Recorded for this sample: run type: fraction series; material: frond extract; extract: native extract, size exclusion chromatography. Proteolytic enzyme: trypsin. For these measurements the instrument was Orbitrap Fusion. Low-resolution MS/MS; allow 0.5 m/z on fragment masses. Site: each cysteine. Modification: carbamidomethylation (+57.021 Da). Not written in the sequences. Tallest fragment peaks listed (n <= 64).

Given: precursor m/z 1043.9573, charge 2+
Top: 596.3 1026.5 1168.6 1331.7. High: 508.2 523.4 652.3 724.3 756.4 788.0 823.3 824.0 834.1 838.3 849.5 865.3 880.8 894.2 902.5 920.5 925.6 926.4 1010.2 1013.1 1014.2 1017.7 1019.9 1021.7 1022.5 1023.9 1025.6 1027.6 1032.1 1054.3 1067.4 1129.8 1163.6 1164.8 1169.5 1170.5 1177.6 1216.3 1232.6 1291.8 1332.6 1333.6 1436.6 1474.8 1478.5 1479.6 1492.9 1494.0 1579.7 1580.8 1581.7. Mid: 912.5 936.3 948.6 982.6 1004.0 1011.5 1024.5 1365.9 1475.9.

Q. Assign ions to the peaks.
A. 1331.7 = y12, 1168.6 = y11, 1580.8 = y14 13C, 1169.5 = y11 13C, 1579.7 = y14, 925.6 = y9, 1332.6 = y12 13C, 838.3 = y8, 756.4 = b7, 1478.5 = y13, 926.4 = y9 13C, 1054.3 = y10, 508.2 = b5, 523.4 = y5, 1232.6 = b11-17, 652.3 = y6

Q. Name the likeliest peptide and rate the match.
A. GFGFVTFYNESDAEAAM[+15.9949]SK
Est. probability: 99%

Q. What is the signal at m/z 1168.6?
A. The peak at m/z 1168.6 is the ion y11, which here means the last 11 residues (NESDAEAAMSK), charge 1+.

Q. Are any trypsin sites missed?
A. None were missed.